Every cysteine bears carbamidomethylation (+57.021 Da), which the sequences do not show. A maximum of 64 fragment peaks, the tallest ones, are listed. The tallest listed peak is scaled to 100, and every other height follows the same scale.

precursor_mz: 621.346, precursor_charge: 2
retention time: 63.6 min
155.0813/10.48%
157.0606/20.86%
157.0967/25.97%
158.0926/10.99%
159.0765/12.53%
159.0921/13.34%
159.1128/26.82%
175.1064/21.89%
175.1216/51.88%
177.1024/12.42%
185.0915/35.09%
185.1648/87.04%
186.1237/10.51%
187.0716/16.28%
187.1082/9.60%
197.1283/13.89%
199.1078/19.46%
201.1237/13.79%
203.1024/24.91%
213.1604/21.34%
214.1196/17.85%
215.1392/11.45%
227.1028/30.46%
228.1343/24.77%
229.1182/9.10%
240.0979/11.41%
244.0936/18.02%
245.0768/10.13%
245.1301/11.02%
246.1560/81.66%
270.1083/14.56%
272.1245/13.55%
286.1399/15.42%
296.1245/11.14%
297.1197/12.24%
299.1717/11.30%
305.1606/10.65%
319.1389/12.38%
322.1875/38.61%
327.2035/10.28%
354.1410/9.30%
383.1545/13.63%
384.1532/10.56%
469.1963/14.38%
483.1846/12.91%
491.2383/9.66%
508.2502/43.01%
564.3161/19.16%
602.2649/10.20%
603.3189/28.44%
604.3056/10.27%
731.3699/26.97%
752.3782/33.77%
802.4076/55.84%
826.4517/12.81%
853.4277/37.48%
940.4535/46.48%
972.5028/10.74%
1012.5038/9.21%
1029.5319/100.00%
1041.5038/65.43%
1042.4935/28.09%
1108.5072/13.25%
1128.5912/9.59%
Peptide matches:
1. LVGGLAQEIDAR (confidence 99%)
Chemical formula: C53H92N16O18
Peaks accounted for:
155.0813/10.48% [n/a]
157.0606/20.86% [n/a]
157.0967/25.97% [n/a]
158.0926/10.99% [y1-NH3]
159.0765/12.53% [n/a]
159.0921/13.34% [n/a]
159.1128/26.82% [n/a]
175.1064/21.89% [n/a]
175.1216/51.88% [y1]
177.1024/12.42% [n/a]
185.0915/35.09% [n/a]
185.1648/87.04% [a2]
186.1237/10.51% [n/a]
187.0716/16.28% [n/a]
187.1082/9.60% [n/a]
197.1283/13.89% [n/a]
199.1078/19.46% [n/a]
201.1237/13.79% [n/a]
203.1024/24.91% [n/a]
213.1604/21.34% [b2]
214.1196/17.85% [int VGG]
215.1392/11.45% [n/a]
227.1028/30.46% [n/a]
228.1343/24.77% [int GGL]
229.1182/9.10% [n/a]
240.0979/11.41% [n/a]
244.0936/18.02% [n/a]
245.0768/10.13% [n/a]
245.1301/11.02% [n/a]
246.1560/81.66% [y2]
270.1083/14.56% [n/a]
272.1245/13.55% [n/a]
286.1399/15.42% [n/a]
296.1245/11.14% [n/a]
297.1197/12.24% [n/a]
299.1717/11.30% [int GGLA]
305.1606/10.65% [n/a]
319.1389/12.38% [n/a]
322.1875/38.61% [n/a]
327.2035/10.28% [b4]
354.1410/9.30% [n/a]
383.1545/13.63% [n/a]
384.1532/10.56% [n/a]
469.1963/14.38% [n/a]
483.1846/12.91% [n/a]
491.2383/9.66% [n/a]
508.2502/43.01% [n/a]
564.3161/19.16% [n/a]
602.2649/10.20% [n/a]
603.3189/28.44% [y5]
604.3056/10.27% [n/a]
731.3699/26.97% [y6]
752.3782/33.77% [n/a]
802.4076/55.84% [y7]
826.4517/12.81% [n/a]
853.4277/37.48% [n/a]
940.4535/46.48% [n/a]
972.5028/10.74% [y9]
1012.5038/9.21% [y10-NH3]
1029.5319/100.00% [y10]
1041.5038/65.43% [n/a]
1042.4935/28.09% [n/a]
1108.5072/13.25% [n/a]
1128.5912/9.59% [y11]

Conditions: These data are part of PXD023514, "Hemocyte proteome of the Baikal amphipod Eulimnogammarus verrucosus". The sample: organism: Eulimnogammarus verrucosus; material: hemocytes. Proteolytic enzyme: trypsin. For these measurements the instrument was Q Exactive.